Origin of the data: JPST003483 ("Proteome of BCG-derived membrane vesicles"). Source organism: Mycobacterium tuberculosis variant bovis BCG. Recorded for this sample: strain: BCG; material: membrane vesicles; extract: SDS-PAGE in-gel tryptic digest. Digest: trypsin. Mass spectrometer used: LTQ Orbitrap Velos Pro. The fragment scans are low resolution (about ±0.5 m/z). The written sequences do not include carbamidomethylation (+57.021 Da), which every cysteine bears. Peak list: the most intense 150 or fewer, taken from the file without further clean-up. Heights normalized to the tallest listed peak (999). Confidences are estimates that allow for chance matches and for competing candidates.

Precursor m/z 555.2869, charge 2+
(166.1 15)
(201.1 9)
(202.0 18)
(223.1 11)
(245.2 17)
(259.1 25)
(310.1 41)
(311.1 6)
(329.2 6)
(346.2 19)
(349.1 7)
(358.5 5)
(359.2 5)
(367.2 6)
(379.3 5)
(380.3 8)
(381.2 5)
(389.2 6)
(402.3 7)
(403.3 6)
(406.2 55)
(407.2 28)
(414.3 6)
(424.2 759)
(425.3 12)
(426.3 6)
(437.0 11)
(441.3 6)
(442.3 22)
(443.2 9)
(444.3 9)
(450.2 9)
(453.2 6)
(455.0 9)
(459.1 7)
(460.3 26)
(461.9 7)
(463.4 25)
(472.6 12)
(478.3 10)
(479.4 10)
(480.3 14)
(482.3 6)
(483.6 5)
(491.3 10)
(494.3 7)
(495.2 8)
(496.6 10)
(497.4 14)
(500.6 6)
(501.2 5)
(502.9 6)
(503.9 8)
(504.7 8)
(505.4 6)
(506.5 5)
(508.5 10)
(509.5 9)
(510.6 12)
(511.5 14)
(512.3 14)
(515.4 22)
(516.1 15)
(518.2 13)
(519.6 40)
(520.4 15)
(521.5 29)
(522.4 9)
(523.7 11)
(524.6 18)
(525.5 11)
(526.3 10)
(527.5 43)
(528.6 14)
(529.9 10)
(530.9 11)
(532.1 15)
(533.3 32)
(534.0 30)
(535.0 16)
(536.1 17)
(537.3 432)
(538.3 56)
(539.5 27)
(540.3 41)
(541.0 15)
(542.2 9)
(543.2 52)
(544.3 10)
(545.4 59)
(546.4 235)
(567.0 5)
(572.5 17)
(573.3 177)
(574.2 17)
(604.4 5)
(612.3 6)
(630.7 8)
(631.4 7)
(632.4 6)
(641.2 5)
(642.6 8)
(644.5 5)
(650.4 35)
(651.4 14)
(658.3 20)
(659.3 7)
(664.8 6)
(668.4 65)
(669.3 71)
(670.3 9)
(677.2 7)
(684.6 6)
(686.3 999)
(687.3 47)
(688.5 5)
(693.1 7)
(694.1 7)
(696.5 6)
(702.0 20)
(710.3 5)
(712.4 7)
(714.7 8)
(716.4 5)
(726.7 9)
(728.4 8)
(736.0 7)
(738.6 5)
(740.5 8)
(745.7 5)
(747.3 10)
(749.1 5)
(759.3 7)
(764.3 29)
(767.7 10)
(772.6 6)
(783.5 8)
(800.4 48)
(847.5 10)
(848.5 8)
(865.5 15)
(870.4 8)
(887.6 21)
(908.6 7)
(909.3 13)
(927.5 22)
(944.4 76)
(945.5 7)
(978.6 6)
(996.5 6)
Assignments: 310.1 is y3+; 424.2 is y4+; 537.3 is y5+; 650.4 is y6+; 764.3 is y7+; 460.3 is b4+; 573.3 is b5+; 686.3 is b6+; 800.4 is b7+; 887.6 is b8+; 944.4 is b9+; 406.2 is y4-H2O+; 442.3 is b4-H2O+; 668.4 is b6-H2O+; 669.3 is b6-NH3+; 927.5 is b9-NH3+; 546.4 is p-H2O++; 425.3 is y4+ iso1; 538.3 is y5+ iso1; 574.2 is b5+ iso1; 651.4 is y6+ iso1; 670.3 is b6-NH3+ iso1; 687.3 is b6+ iso1; 945.5 is b9+ iso1
Putative IDs:
1. MLTNLINSGF (99%)
Mods: none; Monoisotopic mass: 1108.5587 Da; Mass error: +0.5 ppm; Bonds covered: 7 of 9; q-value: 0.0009; Protein match: Glutamine synthetase (glnA1, P9WN39); Peptide ends: one end was not made by the enzyme